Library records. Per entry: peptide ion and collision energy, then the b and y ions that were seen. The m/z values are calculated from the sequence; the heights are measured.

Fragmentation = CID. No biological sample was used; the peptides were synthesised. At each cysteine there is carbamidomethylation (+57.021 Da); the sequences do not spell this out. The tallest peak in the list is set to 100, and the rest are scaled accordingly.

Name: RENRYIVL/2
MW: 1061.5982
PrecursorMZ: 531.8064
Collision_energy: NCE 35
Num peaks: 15
231.170 15 y2
278.651 23 b4++
286.151 23 b2
360.183 22 b5++
389.235 1 y6++
400.194 7 b3
416.725 49 b6++
453.756 4 y7++
466.259 100 b7++
507.318 3 y4
556.295 6 b4
663.419 3 y5
777.462 29 y6
832.442 3 b6
906.504 10 y7

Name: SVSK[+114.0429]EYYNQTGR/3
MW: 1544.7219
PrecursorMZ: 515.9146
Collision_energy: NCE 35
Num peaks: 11
187.108 6 b2
288.148 1 y5++
333.188 3 y3
369.680 2 y6++
451.212 2 y7++
461.247 2 y4
486.227 1 b7++
575.290 3 y5
607.278 2 b9++
636.802 2 y9++
680.318 100 y10++

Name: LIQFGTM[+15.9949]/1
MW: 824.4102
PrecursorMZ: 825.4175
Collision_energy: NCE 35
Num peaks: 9
267.101 6 y2
324.122 8 y3
355.234 21 b3
471.191 100 y4
502.302 37 b4
559.324 24 b5
599.249 90 y5
660.372 63 b6
712.333 3 y6

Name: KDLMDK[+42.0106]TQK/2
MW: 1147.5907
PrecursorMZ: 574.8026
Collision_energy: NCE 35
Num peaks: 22
244.129 11 b2
244.631 4 b4++
275.171 3 y2
302.144 1 b5++
331.179 1 y5++
357.213 7 b3
376.219 5 y3
387.197 2 b6++
437.721 2 b7++
453.242 3 y7++
488.254 11 b4
501.750 1 b8++
510.755 3 y8++
546.325 69 y4
603.281 36 b5
661.352 34 y5
773.386 11 b6
792.392 27 y6
874.434 11 b7
905.476 46 y7
1002.492 22 b8
1020.503 100 y8

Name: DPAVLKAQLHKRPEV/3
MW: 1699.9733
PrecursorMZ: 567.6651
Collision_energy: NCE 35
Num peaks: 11
284.124 24 b3
383.193 18 b4
496.277 24 b5
500.283 12 y4
539.312 12 y9++
603.359 41 y10++
628.378 12 y5
659.901 82 y11++
709.436 100 y12++
744.954 65 y13++
765.437 6 y6

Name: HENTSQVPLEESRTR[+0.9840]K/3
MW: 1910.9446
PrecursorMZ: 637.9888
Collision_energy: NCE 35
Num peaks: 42
267.109 32 b2
281.177 2 y4++
285.119 2 b5++
304.198 1 y2
324.693 2 y5++
349.149 4 b6++
381.152 2 b3
389.214 5 y6++
398.683 10 b7++
405.246 3 y3
447.209 8 b8++
453.736 3 y7++
482.199 8 b4
503.751 3 b9++
510.278 2 y8++
558.804 71 y9++
561.347 7 y4
568.273 6 b10++
569.231 10 b5
608.338 16 y10++
632.794 31 b11++
648.379 6 y5
672.367 7 y11++
676.310 1 b12++
697.290 45 b6
715.884 15 y12++
754.360 8 b13++
766.407 20 y13++
777.421 8 y6
796.358 97 b7
804.884 5 b14++
823.429 100 y14++
883.427 21 b15++
887.950 63 y15++
893.411 6 b8
906.464 11 y7
1006.495 4 b9
1019.548 5 y8
1116.601 38 y9
1135.538 4 b10
1264.580 3 b11
1343.728 1 y11

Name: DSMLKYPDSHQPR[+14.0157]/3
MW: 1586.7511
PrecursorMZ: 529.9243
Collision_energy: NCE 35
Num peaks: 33
189.135 10 y1
203.066 3 b2
276.156 10 y4++
286.187 22 y2
288.147 3 b5++
319.672 100 y5++
334.107 9 b3
369.678 2 b6++
377.186 2 y6++
414.246 37 y3
418.205 6 b7++
425.712 15 y7++
447.191 11 b4
475.718 5 b8++
507.244 40 y8++
519.234 11 b9++
551.305 4 y4
571.291 40 y9++
575.286 4 b5
587.763 18 b10++
627.833 38 y10++
638.337 6 y5
651.793 23 b11++
693.353 18 y11++
700.319 5 b12++
736.869 3 y12++
738.349 11 b6
753.364 2 y6
835.402 4 b7
850.417 7 y7
950.429 34 b8
1013.480 3 y8
1037.461 1 b9

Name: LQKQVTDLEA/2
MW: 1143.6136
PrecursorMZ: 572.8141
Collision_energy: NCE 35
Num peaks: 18
219.098 5 y2
242.150 12 b2
332.182 7 y3
370.245 4 b3
407.227 2 b7++
447.209 6 y4
463.769 9 b8++
498.303 12 b4
516.272 3 y9++
528.290 100 b9++
548.256 20 y5
597.372 27 b5
647.325 4 y6
698.420 18 b6
775.383 7 y7
813.446 18 b7
903.478 34 y8
926.531 33 b8

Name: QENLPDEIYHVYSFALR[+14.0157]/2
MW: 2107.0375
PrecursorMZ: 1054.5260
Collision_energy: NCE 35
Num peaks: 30
372.151 3 b3
373.256 5 y3
485.235 7 b4
520.324 6 y4
607.356 15 y5
697.315 12 b6
706.372 16 y11++
770.420 61 y6
812.412 100 y13++
826.358 5 b7
868.402 12 b14++
869.488 38 y7
903.920 5 b15++
925.975 44 y15++
939.442 4 b8
960.462 4 b16++
990.497 5 y16++
1006.547 40 y8
1102.505 3 b9
1169.610 62 y9
1239.564 4 b10
1282.694 24 y10
1338.632 8 b11
1411.737 20 y11
1501.696 5 b12
1526.764 4 y12
1623.817 69 y13
1736.901 2 y14
1806.833 1 b15
1919.917 6 b16

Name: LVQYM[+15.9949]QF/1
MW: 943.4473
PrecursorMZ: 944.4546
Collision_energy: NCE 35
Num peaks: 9
294.145 8 y2
341.218 8 b3
441.180 33 y3
504.282 11 b4
604.244 43 y4
651.317 60 b5
732.302 52 y5
779.376 100 b6
831.371 3 y6

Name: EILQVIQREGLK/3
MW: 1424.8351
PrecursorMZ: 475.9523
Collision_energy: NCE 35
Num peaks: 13
147.113 3 y1
243.134 3 b2
301.685 8 y5++
317.218 5 y3
365.714 19 y6++
422.256 68 y7++
446.261 2 y4
471.790 21 y8++
535.819 100 y9++
583.830 4 b10++
592.362 35 y10++
602.362 2 y5
730.421 6 y6